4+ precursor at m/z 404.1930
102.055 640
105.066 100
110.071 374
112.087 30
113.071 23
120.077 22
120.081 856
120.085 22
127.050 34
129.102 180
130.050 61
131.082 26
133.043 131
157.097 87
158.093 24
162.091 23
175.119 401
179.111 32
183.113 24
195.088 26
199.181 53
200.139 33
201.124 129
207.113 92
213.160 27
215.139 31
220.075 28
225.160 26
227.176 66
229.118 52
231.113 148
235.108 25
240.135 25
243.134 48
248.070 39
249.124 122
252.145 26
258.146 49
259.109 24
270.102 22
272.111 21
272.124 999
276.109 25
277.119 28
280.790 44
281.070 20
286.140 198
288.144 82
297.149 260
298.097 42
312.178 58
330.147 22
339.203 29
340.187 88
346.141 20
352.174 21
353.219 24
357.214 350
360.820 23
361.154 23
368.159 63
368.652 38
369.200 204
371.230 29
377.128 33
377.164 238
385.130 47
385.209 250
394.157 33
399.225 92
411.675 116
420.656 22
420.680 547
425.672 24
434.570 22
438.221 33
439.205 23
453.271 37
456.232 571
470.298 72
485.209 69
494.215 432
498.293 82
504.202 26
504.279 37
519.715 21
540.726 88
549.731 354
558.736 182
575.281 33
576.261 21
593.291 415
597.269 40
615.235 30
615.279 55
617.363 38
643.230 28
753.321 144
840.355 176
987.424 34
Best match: VGDLLEFSC[Carbamidomethyl]HSGHR (99%)
PTMs: carbamidomethylation on C9 | Error: +0.8 ppm | Source protein: Complement factor H (Cfh, P06909) | Position in protein: 589-602
Fragment annotation: y1 (175.119), y2 (312.178), y3 (369.200), y4 (456.232), y5 (593.291), y5 2+ (297.149), y6 (753.321), y6 2+ (377.164), y7 (840.355), y7 2+ (420.680), y7 3+ (280.790), y8 (987.424), y8 2+ (494.215), y9 2+ (558.736), y10 2+ (615.279), b2 (157.097), b3 (272.124), b4 (385.209), b5 (498.293), y1-NH3 (158.093), y3-NH3 (352.174), y4-H2O (438.221), y4-NH3 (439.205), y5-H2O (575.281), y5-NH3 (576.261), y5-H2O 2+ (288.144), y6-H2O 2+ (368.159), y6-NH3 2+ (368.652), y7-H2O 2+ (411.675), y8-H2O 2+ (485.209), y9-H2O 2+ (549.731), a2 (129.102), a4 (357.214), a5 (470.298), GH internal (195.088), LL-CO internal (199.181), DL-CO internal (201.124), FS-CO internal (207.113), LE-CO internal (215.139), SC[Carbamidomethyl]-CO internal (220.075), LL internal (227.176), DL internal (229.118), FS internal (235.108), LE internal (243.134), SC[Carbamidomethyl] internal (248.070), EF-CO internal (249.124), EF-H2O internal (259.109), C[Carbamidomethyl]H-CO internal (270.102), EF internal (277.119), GDL internal (286.140), C[Carbamidomethyl]H internal (298.097), SC[Carbamidomethyl]H internal (385.130), GDLL internal (399.225), imm E (102.055), imm H (110.071), imm R-NH3 (112.087), imm F (120.081), imm C(cam) (133.043)

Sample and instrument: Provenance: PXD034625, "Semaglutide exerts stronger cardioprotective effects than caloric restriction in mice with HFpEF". The material is from Mus musculus. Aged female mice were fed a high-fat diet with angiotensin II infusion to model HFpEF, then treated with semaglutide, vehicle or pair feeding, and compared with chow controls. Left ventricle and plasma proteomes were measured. Proteins from plasma digested with trypsin, peptides fractionated offline (Dionex Ultimate 3000), separated by Easy-nLC 1200 and measured on Orbitrap Exploris 480 or Q Exactive HF; DDA library runs, DIA for samples. Proteolysis: trypsin. The technique used to fragment the peptides was HCD.